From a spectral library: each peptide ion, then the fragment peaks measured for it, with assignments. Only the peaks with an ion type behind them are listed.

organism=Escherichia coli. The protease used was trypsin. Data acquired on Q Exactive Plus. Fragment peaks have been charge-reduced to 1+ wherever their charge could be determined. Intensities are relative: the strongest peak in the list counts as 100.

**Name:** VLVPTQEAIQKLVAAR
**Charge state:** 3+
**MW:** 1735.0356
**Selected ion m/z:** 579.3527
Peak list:
'1424.824','100' (y13)
'213.160','31' (b2)
'185.165','21' (a2)
'1523.885','18' (y14)
'508.639','3' (y14+++)
'175.119','3' (y1)
'613.865','2' (y11++)
'785.506','2' (y7)
'657.440','2' (y6)
'969.619','1' (y9)
'171.113','1' (internal VA)
$$$$
Conf.: almost certain